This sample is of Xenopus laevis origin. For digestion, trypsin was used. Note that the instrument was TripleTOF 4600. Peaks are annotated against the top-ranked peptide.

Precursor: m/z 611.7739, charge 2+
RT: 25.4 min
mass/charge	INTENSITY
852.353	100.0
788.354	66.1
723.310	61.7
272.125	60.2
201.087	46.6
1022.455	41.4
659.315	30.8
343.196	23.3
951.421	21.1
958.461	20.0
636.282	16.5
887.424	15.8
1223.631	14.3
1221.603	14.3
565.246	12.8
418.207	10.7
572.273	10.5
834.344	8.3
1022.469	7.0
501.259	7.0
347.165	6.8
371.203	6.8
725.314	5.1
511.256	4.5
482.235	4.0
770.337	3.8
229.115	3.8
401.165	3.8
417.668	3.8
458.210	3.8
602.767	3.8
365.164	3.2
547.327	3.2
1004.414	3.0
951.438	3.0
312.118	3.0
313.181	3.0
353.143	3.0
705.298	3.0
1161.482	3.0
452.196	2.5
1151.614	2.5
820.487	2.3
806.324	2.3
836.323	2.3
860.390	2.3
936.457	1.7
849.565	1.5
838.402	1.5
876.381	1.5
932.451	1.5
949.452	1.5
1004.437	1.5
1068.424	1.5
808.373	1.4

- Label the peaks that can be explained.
  347.165 [y3], 418.207 [y4], 565.246 [y5], 636.282 [y6], 723.310 [y7], 852.353 [y8], 951.421 [y9], 1022.455 [y10], 201.087 [b2], 272.125 [b3], 876.381 [b9], 659.315 [y7-CH4SO], 705.298 [y7-H2O], 788.354 [y8-CH4SO], 834.344 [y8-H2O], 417.668 [y8-H2O 2+], 887.424 [y9-CH4SO], 958.461 [y10-CH4SO], 1004.437 [y10-H2O], 602.767 [precursor-H2O 2+]

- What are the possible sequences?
  AEAVESAM(ox)AGDR (near certain, 99%)

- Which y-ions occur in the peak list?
  y3, y4, y5, y6, y7, y8, y9 and y10.

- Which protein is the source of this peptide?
  Maternal DNA replication licensing factor mcm6 (mmcm6, Q5FWY4), residues 232 to 243 (shared; other genes: 1).

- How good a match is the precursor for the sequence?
  Theory gives m/z 611.7721; the error is then +3.0 ppm.

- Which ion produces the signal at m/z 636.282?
  The peak at m/z 636.282 is y6: the last 6 residues (AMAGDR), charge 1+.